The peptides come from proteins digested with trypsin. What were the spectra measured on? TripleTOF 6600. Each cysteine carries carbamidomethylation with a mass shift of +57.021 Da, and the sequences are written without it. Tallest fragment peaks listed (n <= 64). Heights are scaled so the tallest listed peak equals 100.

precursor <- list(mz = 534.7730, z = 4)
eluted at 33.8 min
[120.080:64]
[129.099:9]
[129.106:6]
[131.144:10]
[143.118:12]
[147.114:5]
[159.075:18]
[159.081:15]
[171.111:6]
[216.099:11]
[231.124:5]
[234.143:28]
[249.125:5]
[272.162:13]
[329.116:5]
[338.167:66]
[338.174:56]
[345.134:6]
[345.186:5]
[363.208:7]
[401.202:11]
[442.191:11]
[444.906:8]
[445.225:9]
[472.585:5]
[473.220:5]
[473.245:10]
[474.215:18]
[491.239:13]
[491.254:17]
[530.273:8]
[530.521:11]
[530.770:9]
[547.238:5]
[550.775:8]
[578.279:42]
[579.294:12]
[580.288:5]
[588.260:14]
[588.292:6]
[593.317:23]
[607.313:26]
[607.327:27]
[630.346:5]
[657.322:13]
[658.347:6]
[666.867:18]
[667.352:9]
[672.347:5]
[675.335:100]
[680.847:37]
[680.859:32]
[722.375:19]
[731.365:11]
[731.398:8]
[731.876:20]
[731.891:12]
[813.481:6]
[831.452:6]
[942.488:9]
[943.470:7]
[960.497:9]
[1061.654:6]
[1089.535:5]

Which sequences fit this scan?
TGLETEKHFGLFTPSQESK [0.99]

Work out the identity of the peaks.
m/z 120.080: imm. F
m/z 129.099: y1-H2O+
m/z 143.118: int GL-CO
m/z 147.114: y1+
m/z 159.075: b2+
m/z 171.111: int GL
m/z 216.099: int SQ
m/z 234.143: y2+
m/z 249.125: int FT
m/z 272.162: b3+
m/z 338.167: y6++
m/z 345.134: int SQE
m/z 345.186: y3-H2O+
m/z 401.202: b4+
m/z 442.191: int PSQE
m/z 473.220: int LETE
m/z 473.245: y4-H2O+
m/z 474.215: y4-NH3+
m/z 491.239: y4+
m/z 530.273: parent-H2O++++
m/z 530.521: parent-NH3++++
m/z 530.770: parent-NH3++++ 13C
m/z 550.775: b10++
m/z 578.279: y5+
m/z 579.294: y15+++
m/z 607.313: b11++
m/z 657.322: y6-H2O+
m/z 672.347: b12-NH3++
m/z 675.335: y6+
m/z 680.847: b12++
m/z 722.375: b13-H2O++
m/z 731.365: b13++
m/z 943.470: b17-NH3++